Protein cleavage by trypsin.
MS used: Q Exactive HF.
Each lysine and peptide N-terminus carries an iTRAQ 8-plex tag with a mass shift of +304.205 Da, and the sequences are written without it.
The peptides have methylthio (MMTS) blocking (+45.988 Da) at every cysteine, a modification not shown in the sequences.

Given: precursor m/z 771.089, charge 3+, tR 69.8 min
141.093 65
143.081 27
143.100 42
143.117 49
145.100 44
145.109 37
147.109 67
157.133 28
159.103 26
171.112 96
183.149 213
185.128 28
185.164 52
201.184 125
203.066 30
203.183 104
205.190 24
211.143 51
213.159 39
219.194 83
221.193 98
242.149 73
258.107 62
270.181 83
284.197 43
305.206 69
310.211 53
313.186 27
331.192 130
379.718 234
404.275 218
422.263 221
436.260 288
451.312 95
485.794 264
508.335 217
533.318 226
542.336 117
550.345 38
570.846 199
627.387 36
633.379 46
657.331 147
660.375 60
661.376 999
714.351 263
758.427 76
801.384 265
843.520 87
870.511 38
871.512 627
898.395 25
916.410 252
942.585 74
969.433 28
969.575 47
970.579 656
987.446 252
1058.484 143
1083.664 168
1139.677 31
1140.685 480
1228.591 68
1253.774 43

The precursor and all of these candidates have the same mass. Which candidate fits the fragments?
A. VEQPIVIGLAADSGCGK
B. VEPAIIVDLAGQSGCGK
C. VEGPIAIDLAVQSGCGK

Candidate A.

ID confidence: 99%
What each peak is: y1 (451.312), y2 (508.335), y3 (657.331), y4 (714.351), y5 (801.384), y6 (916.410), y7 (987.446), y8 (1058.484), y10 (1228.591), b1 (404.275), b2 (533.318), b3 (661.376), b4 (758.427), b5 (871.512), b6 (970.579), b7 (1083.664), b8 (1140.685), b9 (1253.774), y6-18 (898.395), y7-18 (969.433), a3 (633.379), a5 (843.520), a6 (942.585), int. AA (143.081), int. IG-28 (143.117), int. LA-28 (157.133), int. IG (171.112), int. PI-28 (183.149), int. LA (185.128), int. IV-28 (185.164), int. DS (203.066), int. PI (211.143), int. IV (213.159), int. GLA (242.149), int. EQ (258.107), int. VIG (270.181), int. IGL (284.197), int. PIV (310.211), int. GLAA (313.186)